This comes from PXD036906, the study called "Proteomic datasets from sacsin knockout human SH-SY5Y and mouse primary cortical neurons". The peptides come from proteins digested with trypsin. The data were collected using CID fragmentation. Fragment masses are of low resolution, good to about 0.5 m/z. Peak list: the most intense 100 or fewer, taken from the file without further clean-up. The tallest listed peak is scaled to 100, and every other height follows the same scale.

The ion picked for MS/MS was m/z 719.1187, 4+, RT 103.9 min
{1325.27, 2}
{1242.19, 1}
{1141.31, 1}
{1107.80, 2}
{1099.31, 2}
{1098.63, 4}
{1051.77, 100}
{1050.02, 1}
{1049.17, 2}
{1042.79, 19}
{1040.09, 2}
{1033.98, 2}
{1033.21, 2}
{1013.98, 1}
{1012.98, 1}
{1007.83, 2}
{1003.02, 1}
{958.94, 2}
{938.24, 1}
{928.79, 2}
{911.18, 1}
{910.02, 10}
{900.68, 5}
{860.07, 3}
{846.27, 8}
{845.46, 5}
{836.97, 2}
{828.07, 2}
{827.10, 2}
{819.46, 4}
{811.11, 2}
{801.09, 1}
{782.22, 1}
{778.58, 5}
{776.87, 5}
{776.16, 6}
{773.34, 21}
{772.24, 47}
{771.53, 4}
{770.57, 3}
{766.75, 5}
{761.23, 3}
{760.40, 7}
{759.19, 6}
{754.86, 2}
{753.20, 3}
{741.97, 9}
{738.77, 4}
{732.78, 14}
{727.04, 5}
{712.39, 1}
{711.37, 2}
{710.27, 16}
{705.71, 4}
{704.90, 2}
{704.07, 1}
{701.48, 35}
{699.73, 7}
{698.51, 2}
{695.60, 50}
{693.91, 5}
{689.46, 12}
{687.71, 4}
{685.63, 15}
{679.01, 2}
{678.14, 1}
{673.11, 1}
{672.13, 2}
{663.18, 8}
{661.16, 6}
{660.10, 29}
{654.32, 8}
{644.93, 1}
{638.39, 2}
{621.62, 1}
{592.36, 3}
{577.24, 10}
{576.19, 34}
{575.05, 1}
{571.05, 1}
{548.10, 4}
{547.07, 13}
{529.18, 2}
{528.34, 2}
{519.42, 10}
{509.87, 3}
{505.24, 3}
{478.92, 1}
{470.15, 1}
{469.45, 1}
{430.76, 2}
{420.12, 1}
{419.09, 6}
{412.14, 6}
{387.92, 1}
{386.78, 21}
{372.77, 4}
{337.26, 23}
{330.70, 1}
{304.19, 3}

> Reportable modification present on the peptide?
Affirmative: a TMT 6/10/11-plex tag on the N-terminus.

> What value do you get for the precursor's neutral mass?
The m/z less the proton mass (1.00728), all multiplied by 4, is 2872.446 Da.

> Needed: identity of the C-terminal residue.
Arginine, R.

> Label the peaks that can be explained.
- 304.19: y(2) +ER
- 419.09: y(3) +D
- 547.07: y(4) +Q
- 660.10: y(5) +L
- 759.19: y(6) +V
- 846.27: y(14)++
- 910.02: y(15)++ +Q
- 1051.77: y(18)++ +PSV
- 505.24: b(3) +(tmt)-AFG
- 576.19: b(4) +A
- 337.26: b(5)++ +P
- 772.24: b(6) +V
- 386.78: b(6)++
- 741.97: b(12)++
- 732.78: b(12)-H2O++
- 1042.79: y(18)-H2O++ or y(18)-NH3++
- 548.10: y(4) isotope
- 577.24: b(4) isotope
- 661.16: y(5) isotope
- 773.34: b(6) isotope

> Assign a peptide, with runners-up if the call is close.
1. (tmt)-AFGAPVPSVQWLDEEGTTVLQDER, 99%

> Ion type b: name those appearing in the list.
b3, b4, b5, b6 and b12.

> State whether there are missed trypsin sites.
Missed cleavages: none.